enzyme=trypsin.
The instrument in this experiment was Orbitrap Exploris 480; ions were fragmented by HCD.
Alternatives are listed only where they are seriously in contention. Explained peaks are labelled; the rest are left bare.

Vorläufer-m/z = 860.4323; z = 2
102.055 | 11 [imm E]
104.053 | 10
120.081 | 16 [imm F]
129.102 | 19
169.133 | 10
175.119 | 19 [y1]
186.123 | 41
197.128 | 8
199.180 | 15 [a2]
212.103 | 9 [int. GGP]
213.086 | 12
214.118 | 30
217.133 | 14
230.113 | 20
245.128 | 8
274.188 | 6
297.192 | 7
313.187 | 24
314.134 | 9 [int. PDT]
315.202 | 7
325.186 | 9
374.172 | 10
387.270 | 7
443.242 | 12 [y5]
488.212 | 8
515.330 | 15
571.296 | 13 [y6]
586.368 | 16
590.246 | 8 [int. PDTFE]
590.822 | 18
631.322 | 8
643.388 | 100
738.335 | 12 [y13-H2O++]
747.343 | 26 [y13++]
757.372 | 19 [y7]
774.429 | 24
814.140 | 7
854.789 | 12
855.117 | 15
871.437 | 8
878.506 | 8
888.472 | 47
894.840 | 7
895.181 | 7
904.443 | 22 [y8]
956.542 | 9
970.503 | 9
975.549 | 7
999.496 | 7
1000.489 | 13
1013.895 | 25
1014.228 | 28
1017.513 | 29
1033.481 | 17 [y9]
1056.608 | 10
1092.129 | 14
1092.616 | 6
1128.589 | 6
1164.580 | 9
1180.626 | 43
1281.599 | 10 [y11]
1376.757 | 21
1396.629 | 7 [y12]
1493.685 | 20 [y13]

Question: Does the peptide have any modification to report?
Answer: The answer is no.

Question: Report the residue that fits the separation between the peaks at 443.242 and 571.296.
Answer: Measured gap 128.054 versus residue mass 128.059: a match to glutamine (Q).

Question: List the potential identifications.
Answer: IIPDTFEFWQGGPGR [99%]

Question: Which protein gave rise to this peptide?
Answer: Pyridoxamine 5'-phosphate oxidase (Amuc_1262, B2URK2), residues 176 to 190.